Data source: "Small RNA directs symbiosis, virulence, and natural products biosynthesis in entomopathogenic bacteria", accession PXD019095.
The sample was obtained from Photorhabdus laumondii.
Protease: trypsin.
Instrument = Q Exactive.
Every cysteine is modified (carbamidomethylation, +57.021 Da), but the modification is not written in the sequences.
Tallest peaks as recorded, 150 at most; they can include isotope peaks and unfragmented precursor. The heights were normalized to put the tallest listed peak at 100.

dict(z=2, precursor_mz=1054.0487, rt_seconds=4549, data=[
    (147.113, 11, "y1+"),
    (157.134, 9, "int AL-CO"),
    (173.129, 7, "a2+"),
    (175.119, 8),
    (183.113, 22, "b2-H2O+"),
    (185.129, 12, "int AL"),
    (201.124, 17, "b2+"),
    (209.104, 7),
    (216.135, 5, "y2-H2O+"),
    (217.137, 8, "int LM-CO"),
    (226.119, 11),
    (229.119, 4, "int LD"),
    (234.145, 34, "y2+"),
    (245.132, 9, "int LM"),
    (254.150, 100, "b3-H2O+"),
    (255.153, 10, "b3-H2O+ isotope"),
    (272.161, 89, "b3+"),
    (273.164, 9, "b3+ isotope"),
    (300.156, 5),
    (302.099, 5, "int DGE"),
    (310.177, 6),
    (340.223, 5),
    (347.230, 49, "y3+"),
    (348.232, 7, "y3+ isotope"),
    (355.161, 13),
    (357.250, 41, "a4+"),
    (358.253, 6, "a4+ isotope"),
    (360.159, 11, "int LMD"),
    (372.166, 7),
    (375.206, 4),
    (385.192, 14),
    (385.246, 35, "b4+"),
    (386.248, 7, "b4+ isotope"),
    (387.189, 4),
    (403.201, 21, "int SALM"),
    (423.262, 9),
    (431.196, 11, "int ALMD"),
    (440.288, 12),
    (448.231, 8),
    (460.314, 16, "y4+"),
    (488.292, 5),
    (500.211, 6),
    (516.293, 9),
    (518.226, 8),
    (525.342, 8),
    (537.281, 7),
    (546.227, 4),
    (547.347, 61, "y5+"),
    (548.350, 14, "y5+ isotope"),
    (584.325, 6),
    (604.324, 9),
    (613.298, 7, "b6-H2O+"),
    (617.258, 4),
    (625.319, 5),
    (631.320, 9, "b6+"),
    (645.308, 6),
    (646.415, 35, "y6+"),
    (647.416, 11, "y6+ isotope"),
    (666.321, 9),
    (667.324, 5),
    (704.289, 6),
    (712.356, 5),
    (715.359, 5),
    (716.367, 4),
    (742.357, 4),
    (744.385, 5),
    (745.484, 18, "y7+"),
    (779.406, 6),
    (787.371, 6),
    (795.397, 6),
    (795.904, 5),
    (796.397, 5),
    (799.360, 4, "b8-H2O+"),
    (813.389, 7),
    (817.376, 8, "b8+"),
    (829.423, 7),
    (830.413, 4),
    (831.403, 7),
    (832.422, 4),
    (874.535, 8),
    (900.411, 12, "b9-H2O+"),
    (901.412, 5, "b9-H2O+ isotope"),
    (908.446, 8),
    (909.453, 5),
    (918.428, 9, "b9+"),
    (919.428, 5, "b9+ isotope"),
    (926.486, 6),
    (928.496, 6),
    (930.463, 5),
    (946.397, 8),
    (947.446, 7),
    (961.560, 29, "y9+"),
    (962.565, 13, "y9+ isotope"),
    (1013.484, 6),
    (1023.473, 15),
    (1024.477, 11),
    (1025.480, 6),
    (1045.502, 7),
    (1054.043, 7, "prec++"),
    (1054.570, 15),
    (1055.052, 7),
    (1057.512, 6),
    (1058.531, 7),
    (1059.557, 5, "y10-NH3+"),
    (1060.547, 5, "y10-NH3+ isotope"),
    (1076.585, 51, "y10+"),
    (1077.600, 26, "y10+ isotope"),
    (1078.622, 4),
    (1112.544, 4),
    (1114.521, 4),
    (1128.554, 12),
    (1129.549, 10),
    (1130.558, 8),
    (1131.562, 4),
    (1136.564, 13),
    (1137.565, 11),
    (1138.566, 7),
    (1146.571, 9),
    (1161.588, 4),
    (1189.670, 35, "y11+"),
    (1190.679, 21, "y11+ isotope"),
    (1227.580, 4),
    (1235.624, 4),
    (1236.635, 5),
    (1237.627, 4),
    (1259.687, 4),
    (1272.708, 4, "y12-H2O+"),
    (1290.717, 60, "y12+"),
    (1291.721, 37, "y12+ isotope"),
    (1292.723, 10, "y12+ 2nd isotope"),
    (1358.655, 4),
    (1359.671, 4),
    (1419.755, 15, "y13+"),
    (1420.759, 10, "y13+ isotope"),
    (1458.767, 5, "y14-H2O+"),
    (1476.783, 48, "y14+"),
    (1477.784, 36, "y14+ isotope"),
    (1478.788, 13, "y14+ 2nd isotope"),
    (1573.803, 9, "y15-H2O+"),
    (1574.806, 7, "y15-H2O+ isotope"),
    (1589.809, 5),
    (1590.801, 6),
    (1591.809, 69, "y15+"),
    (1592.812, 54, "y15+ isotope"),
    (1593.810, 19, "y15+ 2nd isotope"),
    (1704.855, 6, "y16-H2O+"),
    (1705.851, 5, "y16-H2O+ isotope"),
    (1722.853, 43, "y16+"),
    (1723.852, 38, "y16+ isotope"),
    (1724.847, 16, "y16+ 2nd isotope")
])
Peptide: LSALMDGETLDSEVVSILSK (prob. 0.99)
Modified residues: none
Formula: C90H155N21O34S
Calculated monoisotopic mass: 2106.0766 Da
Mass error: +3.0 ppm
Explained intensity: 72%
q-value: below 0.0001
Organism: Photorhabdus laumondii
Order not fixed by the main ion series: L1-S2, S12-E13